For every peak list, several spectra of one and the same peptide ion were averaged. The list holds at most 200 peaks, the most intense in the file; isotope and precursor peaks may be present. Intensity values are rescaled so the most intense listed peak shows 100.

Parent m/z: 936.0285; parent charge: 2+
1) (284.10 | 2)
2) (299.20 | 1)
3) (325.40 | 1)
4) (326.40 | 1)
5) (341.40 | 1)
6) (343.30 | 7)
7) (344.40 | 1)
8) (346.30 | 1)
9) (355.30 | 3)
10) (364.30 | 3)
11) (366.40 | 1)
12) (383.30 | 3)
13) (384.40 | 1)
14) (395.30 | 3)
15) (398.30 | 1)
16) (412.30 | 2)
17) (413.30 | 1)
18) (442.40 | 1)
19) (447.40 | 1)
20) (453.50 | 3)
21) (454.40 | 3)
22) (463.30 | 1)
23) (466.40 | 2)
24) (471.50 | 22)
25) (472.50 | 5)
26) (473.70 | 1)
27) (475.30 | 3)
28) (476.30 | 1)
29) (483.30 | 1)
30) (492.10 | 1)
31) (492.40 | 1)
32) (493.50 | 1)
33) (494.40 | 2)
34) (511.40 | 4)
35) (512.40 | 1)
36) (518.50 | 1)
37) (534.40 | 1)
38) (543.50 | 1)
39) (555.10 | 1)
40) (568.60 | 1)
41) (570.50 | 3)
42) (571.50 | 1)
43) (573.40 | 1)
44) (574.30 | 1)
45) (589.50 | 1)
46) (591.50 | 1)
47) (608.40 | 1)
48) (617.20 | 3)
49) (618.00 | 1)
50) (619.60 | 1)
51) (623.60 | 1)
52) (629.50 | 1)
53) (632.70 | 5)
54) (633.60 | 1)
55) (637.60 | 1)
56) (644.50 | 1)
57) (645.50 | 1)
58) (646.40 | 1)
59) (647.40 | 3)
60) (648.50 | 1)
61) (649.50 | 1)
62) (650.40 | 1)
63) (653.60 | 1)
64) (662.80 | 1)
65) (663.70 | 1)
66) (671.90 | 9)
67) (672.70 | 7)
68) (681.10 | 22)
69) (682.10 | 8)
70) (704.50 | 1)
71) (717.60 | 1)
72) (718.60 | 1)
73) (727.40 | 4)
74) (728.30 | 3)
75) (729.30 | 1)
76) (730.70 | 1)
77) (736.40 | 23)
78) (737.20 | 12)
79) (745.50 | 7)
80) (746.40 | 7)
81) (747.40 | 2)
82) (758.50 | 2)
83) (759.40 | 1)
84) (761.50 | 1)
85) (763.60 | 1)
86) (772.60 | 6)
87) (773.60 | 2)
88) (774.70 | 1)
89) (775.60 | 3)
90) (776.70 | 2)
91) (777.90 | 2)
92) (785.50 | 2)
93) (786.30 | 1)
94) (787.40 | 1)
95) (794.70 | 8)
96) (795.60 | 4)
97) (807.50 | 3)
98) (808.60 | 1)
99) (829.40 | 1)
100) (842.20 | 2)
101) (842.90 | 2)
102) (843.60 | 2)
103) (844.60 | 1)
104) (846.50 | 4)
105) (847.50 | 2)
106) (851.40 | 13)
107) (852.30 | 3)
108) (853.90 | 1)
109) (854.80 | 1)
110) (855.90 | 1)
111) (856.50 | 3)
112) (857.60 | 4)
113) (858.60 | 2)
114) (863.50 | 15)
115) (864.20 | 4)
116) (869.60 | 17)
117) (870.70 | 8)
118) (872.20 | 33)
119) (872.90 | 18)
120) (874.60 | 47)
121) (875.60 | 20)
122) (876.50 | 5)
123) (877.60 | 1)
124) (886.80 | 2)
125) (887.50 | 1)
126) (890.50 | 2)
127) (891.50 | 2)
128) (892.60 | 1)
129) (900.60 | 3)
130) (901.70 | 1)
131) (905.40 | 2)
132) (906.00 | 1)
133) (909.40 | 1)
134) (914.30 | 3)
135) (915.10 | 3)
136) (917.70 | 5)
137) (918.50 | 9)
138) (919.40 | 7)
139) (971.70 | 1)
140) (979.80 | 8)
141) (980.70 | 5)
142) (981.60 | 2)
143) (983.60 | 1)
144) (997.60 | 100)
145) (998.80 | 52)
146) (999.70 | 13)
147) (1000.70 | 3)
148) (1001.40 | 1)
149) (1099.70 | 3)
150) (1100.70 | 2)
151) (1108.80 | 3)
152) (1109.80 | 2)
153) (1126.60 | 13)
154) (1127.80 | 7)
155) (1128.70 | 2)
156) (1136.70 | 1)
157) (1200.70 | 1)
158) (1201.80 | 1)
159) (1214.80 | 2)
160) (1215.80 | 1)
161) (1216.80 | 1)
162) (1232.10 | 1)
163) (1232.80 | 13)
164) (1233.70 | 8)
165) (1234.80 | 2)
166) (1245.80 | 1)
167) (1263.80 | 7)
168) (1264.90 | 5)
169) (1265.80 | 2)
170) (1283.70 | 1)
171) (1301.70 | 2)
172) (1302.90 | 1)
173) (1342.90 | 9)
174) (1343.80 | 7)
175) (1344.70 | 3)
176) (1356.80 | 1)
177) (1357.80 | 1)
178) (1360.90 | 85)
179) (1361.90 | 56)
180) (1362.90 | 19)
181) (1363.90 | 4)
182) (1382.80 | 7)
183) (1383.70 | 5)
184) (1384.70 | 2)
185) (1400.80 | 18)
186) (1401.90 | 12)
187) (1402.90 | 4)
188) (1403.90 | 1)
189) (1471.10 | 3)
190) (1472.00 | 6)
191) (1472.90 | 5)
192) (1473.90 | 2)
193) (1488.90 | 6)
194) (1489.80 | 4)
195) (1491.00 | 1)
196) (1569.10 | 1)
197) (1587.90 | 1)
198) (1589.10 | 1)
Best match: VALVQPHEPGATTVPARK
P(correct): 99%
Runners-up: none
Modifications: none
Elemental formula: C83H139N25O24
Calculated mass: 1870.0425 Da
Explained intensity: 50%
Bond coverage: 11 of 17
From protein: Beta sliding clamp (dnaN, P0A988)
Protein positions: 57-74
Protein's organism: Escherichia coli
Fragment assignments: a4 at 355.30; b4 at 383.30; b4 isotope at 384.40; y4 at 471.50; y4 isotope at 472.50; b5 at 511.40; b5 isotope at 512.40; y5 at 570.50; y5 isotope at 571.50; y13-H2O++ or y6 at 671.90; y13++ at 681.10; b7-H2O at 727.40; b7 at 745.50; y7 at 772.60; y7 isotope at 773.60; y8 at 843.60; y8 isotope at 844.60; a8 at 846.50; y16++ at 851.40; b8-H2O at 856.50; b8-NH3 at 857.60; b8-NH3 isotope at 858.60; b8 at 874.60; b8 isotope at 875.60; y9 at 900.60; y9 isotope at 901.70; y10-H2O at 979.80; y10 at 997.60; b11 at 1099.70; b11 isotope at 1100.70; y11-H2O at 1108.80; y11-H2O isotope at 1109.80; y11 at 1126.60; y12 at 1263.80; y12 isotope at 1264.90; y13-H2O at 1342.90; y13 at 1360.90; y13 isotope at 1361.90; b14-H2O at 1382.80; b14 at 1400.80; b14 isotope at 1401.90; y14 at 1488.90; y14 isotope at 1489.80

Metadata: Source species: Escherichia coli. Which fragmentation method? CID. Fragment tolerance: 0.5 m/z.